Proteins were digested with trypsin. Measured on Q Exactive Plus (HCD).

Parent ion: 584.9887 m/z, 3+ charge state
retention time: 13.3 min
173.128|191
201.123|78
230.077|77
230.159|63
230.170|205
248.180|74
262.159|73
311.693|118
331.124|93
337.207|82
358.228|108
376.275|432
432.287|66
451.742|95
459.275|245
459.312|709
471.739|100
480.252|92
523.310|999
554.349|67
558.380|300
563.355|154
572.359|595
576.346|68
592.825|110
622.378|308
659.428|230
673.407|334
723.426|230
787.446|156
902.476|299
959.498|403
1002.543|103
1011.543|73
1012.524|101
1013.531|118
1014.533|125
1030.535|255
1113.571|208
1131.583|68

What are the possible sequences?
{"(+229.16)-QTITNDGATVM(+15.99)K(+229.16)": "99%"}

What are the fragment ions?
y2 523.310, y2-CH4SO 459.312, b3 572.359, y1 376.275, b7 959.498, b4 673.407, y3 622.378, y3-CH4SO 558.380, b6 902.476, b8 1030.535, b2 459.275, y4-CH4SO 659.428, y4 723.426, b9-H2O 1113.571, tag ion 230.170, int TV-CO 173.128, b5 787.446, b8-H2O M+2 1014.533, y3++ 311.693, b8-H2O M+1 1013.531, b1 358.228, a8 1002.543, b8-H2O 1012.524, int TND 331.124, int TV 201.123, int ND 230.077, y2++ 262.159, b9 1131.583, b3-H2O 554.349, y2-CH4SO++ 230.159

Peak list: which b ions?
b1, b2, b3, b4, b5, b6, b7, b8 and b9.